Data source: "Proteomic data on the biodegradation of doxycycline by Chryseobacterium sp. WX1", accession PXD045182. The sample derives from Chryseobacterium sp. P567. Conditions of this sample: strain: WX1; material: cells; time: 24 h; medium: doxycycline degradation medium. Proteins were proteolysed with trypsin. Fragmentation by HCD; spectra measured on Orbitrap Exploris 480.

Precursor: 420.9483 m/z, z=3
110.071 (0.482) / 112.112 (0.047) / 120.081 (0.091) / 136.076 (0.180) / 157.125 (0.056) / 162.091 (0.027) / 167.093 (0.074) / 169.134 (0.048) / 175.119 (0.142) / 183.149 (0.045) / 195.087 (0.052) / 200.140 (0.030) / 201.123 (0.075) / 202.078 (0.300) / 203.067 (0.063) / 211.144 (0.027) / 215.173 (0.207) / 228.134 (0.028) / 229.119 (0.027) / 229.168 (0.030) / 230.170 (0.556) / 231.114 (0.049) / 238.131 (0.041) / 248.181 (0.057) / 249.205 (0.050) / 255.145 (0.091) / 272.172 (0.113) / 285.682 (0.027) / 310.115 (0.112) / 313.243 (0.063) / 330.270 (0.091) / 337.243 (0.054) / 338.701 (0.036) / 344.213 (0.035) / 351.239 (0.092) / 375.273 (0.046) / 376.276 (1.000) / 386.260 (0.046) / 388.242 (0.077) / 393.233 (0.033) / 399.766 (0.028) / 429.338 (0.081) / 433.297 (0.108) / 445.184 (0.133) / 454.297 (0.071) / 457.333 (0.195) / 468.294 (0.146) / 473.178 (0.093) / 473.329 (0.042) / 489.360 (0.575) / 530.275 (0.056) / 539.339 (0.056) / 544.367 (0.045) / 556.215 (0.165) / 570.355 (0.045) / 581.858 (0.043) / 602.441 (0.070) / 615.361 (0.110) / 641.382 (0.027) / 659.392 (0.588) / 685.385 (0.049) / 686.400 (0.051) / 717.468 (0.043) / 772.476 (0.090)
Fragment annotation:
m/z 376.276: y1
m/z 489.360: y2
m/z 602.441: y3
m/z 717.468: y4
m/z 457.333: b2
m/z 229.168: b2++
m/z 544.367: b3
m/z 659.392: b4
m/z 772.476: b5
m/z 641.382: b4-H2O
m/z 330.270: a1
m/z 429.338: a2
m/z 230.170: cleaved tag
Proposed peptides:
  K[TMT6plex]VSDLLK[TMT6plex] | 0.60
  [TMT6plex]-KVSDLLK[TMT6plex] | 0.10
The peaks do not settle the modification site.